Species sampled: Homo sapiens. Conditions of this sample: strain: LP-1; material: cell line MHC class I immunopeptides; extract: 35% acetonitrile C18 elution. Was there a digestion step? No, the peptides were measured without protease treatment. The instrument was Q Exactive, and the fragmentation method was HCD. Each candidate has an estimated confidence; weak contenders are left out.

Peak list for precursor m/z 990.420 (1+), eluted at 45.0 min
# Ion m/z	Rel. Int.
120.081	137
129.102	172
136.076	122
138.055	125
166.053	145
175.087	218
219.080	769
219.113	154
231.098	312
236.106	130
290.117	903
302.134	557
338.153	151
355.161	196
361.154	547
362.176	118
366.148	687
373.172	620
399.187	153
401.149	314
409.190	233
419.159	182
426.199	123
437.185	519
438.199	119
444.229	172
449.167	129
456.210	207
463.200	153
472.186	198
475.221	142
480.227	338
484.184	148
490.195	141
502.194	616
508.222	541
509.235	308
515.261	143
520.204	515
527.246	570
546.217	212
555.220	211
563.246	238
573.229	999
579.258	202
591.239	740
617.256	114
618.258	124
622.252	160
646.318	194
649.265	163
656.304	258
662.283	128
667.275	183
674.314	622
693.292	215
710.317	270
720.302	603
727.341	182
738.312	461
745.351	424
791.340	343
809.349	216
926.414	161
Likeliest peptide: TEAAM[Oxidation]AFAY
Certainty: 99%
Matched intensity: 60%; Bonds covered: 7 of 8; From protein: tRNA (34-2'-O)-methyltransferase regulator WDR6 (WDR6, Q9NNW5); Organism: Homo sapiens; Observed mass: 989.413 Da
Peak labels:
| m/z | ion |
|---|---|
| 618.258 | y5 |
| 231.098 | b2 |
| 302.134 | b3 |
| 373.172 | b4 |
| 520.204 | b5 |
| 591.239 | b6 |
| 738.312 | b7 |
| 809.349 | b8 |
| 355.161 | b4-H2O |
| 456.210 | b5-CH4SO |
| 502.194 | b5-H2O |
| 527.246 | b6-CH4SO |
| 573.229 | b6-H2O |
| 674.314 | b7-CH4SO |
| 720.302 | b7-H2O |
| 745.351 | b8-CH4SO |
| 791.340 | b8-H2O |
| 563.246 | a6 |
| 710.317 | a7 |
| 290.117 | internal AAM[Oxidation] |
| 361.154 | internal AAM[Oxidation]A |
| 366.148 | internal M[Oxidation]AF |
| 419.159 | internal EAAM[Oxidation] |
| 437.185 | internal AM[Oxidation]AF |
| 120.081 | imm. F |
| 136.076 | imm. Y |